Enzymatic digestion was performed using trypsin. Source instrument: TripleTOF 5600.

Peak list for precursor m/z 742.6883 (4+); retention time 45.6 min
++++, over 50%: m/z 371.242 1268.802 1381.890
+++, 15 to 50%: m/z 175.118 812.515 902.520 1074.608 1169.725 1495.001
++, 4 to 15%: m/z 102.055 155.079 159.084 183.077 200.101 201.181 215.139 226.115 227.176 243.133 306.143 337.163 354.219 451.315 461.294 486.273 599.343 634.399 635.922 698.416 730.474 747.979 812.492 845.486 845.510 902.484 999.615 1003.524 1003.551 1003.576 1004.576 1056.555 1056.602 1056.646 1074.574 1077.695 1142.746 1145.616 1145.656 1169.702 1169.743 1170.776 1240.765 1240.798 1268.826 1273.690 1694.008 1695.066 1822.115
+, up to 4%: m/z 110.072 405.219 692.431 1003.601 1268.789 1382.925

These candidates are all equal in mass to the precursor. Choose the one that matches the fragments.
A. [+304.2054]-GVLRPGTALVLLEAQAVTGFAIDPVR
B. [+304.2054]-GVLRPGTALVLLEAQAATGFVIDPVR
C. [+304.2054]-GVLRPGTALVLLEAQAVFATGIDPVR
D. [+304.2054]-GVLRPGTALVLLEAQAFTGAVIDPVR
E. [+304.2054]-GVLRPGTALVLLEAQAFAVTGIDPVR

It's B: [+304.2054]-GVLRPGTALVLLEAQAATGFVIDPVR.

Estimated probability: 0.99
Labelled peaks: 371.24 is y3, 1381.89 is b11, 1268.80 is b10, 1169.73 is b9, 902.52 is y8, 175.12 is y1, 812.52 is b13^2, 1074.61 is y10, 698.42 is y6, 747.98 is b12^2, 354.22 is y3-NH3, 200.10 is AQ internal, 599.34 is y5, 1695.07 is b14, 1056.65 is b8, 486.27 is y4, 1240.80 is a10, 243.13 is LE internal, 845.49 is y7, 1145.62 is y11, 1003.55 is y9, 155.08 is PG internal, 1056.60 is y10-H2O, 227.18 is LL internal, 102.06 is imm E, 1273.69 is y12, 306.14 is TGF internal, 461.29 is b2, 215.14 is LE-CO internal, 730.47 is b4